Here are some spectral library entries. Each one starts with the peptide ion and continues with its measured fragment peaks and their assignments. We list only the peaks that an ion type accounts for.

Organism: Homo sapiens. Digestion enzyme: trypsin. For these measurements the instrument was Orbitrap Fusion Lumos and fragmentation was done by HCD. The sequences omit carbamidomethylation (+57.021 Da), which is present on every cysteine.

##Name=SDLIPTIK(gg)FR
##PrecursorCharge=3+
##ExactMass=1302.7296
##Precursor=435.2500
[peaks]
• '875.511': 814 y6
• '778.455': 462 y5
• '677.412': 573 y4
• '564.325': 801 y3
• '438.258': 1000 y6^2
• '316.151': 664 b3
• '203.067': 467 b2
• '175.119': 479 y1
• '175.072': 359 a2
• '120.080': 456 immonium F
Probability: 99%

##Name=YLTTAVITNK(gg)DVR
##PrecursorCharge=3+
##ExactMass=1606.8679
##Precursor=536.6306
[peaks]
• '1129.631': 204 y9
• '1058.595': 319 y8
• '959.525': 724 y7
• '846.443': 1000 y6
• '745.398': 339 y5
• '631.351': 184 y4
• '373.207': 205 internal TTAV
• '277.155': 246 b2
• '274.188': 428 y2
• '274.140': 197 internal TTA
• '256.130': 373 internal TTA-18
• '249.160': 923 a2
• '175.120': 114 y1
• '136.075': 894 immonium Y
Probability: 99%